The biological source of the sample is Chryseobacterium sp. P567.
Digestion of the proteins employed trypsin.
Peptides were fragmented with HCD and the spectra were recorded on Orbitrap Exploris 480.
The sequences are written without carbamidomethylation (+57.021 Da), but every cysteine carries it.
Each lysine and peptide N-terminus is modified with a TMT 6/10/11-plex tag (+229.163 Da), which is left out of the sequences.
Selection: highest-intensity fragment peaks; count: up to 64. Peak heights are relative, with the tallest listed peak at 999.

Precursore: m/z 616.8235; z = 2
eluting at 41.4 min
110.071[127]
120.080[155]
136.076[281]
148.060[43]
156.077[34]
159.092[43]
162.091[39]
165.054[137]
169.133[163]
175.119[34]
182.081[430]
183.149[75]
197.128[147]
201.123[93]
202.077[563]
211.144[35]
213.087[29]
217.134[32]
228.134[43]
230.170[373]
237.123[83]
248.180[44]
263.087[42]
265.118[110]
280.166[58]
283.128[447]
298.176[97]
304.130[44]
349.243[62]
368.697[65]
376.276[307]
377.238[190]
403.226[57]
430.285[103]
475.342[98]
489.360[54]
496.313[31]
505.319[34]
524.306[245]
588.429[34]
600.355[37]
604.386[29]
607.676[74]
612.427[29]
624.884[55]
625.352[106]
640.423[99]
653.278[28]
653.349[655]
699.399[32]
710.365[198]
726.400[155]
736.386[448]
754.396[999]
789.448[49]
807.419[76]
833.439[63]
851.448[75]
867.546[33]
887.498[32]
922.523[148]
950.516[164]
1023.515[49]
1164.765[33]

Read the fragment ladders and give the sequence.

Precursor: m/z 616.8235; charge: 2+; neutral mass: 1231.632 Da.

Beginning at a proton (1.007), read the b ions from the N-terminus:
b1 377.238: +376.231 = F with the terminal +229.16
b2 524.306: +147.068 = F
b3 653.349: +129.043 = E
b4 754.396: +101.047 = T
b5 851.448: +97.052 = P
b6 950.516: +99.068 = V
What remains between the final b ion and the whole peptide (MH+, less water)? 264.11 = a gap that could be T + Y

Combined: FFETPV<264.11>. These steps give only the mass of each gap.

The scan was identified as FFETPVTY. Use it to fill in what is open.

264.11 Da is TY, whose residues add up to 264.111.
Calculated mass 1231.633 Da; observed 1231.632 Da.

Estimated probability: 0.99
Matched peaks:
imm(F): 120.08
imm(Y): 136.08
internal-PV-CO: 169.13
y1: 182.08
internal-PV: 197.13
internal-VT: 201.12
whole tag: 230.17
y2-H2O: 265.12
internal-TPV-H2O: 280.17
y2: 283.13
internal-TPV: 298.18
a1: 349.24
b1: 377.24
a2: 496.31
b2: 524.31
a3: 625.35
b3: 653.35
a4: 726.40
b4-H2O: 736.39
b4: 754.40
b5-H2O: 833.44
b5: 851.45
a6: 922.52
b6: 950.52